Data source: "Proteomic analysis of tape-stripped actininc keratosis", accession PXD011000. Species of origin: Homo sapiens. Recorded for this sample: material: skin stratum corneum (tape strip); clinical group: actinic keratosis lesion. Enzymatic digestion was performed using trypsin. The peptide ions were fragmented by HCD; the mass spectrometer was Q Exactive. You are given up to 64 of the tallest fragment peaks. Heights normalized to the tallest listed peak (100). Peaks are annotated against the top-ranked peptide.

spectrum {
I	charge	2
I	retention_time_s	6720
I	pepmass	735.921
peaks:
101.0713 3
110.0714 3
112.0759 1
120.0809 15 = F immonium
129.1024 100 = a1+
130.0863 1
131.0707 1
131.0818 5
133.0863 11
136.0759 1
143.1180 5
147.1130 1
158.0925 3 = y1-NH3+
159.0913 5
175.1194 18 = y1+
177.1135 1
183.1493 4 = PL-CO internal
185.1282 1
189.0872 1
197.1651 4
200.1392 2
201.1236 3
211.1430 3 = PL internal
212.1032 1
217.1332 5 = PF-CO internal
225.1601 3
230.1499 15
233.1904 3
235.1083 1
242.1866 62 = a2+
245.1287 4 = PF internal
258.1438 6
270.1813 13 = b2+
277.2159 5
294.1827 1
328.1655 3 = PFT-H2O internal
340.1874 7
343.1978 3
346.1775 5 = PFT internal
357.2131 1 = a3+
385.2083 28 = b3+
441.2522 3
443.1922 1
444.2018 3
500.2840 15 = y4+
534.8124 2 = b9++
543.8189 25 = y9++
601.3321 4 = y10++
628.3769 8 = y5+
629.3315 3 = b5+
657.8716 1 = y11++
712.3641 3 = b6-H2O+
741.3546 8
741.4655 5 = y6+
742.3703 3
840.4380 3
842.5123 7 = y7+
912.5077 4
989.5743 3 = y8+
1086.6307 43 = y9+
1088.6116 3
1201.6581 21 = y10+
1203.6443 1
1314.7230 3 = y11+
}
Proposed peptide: [Carbamidomethyl]-VLDPFTIKPLDR (80%)